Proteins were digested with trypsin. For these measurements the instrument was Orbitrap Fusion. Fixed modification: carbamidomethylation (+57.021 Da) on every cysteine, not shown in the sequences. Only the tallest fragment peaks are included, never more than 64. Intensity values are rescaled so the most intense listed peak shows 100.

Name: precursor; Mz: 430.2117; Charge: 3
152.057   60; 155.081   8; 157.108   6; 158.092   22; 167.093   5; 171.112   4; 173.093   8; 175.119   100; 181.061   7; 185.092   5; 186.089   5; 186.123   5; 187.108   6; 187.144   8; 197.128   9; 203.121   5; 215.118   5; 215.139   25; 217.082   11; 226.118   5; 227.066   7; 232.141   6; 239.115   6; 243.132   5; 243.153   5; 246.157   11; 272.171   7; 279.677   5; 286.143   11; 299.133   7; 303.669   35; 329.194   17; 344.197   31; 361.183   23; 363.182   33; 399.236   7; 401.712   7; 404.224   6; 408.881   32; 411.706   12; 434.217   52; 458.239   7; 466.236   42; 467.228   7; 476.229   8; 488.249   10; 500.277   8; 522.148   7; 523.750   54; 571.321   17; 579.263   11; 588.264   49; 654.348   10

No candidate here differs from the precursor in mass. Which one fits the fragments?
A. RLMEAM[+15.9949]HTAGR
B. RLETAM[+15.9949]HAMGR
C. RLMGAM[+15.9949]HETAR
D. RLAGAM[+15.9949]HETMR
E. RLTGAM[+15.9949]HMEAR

RLETAM[+15.9949]HAMGR, listed as B. Matches (b and y ions) = 3 for A, 7 for B, 2 for C, 1 for D and 3 for E.

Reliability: 99%
Assigned peaks: 175.12 (y1), 434.22 (y4), 363.18 (y3), 408.88 (p-CH4SO+++), 158.09 (y1-NH3), 571.32 (b5), 286.14 (y5++), 399.24 (b3), 157.11 (y1-H2O), 232.14 (y2)